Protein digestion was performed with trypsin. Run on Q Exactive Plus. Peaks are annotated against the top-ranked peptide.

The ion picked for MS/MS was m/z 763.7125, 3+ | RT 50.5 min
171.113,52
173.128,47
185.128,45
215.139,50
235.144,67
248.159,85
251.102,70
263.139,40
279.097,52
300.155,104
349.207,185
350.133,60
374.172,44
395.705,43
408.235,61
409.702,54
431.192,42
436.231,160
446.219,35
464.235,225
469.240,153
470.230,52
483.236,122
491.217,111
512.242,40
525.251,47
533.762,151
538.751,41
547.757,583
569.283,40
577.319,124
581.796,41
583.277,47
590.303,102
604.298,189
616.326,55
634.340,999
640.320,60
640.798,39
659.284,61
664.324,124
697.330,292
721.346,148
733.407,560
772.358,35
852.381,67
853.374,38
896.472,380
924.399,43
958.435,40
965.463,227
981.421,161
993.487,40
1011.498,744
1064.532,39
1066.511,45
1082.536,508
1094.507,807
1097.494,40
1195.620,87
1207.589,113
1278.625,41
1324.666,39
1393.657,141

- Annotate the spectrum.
  248.159 is y2 +TK | 349.207 is y3 +T | 464.235 is y4 +D | 577.319 is y5 +L | 634.340 is y6 +G | 733.407 is y7 +V | 896.472 is y8 +Y | 1011.498 is y9 +D | 1082.536 is y10 +A | 1195.620 is y11 +L | 1324.666 is y12 +E | 171.113 is b2 +LG | 436.231 is b5 +AGH | 664.324 is b7 +PM | 721.346 is b8 +G | 409.702 is b9++ +P | 965.463 is b10 +F | 483.236 is b10++ | 1094.507 is b11 +E | 547.757 is b11++ | 1207.589 is b12 +L | 604.298 is b12++ | 1278.625 is b13 +A | 1393.657 is b14 +D | 697.330 is b14++ | 446.219 is y4-H2O | 616.326 is y6-H2O | 993.487 is y9-H2O | 1064.532 is y10-H2O | 538.751 is b11-H2O++ | 408.235 is a5 | 1066.511 is a11 | 185.128 is internal LA | 235.144 is internal YV-CO | 251.102 is internal DY-CO | 263.139 is internal YV | 279.097 is internal DY | 300.155 is internal LAD | 350.133 is internal ADY | 374.172 is internal PFE | 431.192 is internal GPFE | 659.284 is internal PMGPFE

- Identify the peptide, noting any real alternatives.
  LGAGHPMGPFELADYVGLDTTK
Match probability: 0.99
Competing matches: nothing close

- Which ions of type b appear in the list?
  b2, b5, b7, b8, b9, b10, b11, b12, b13 and b14.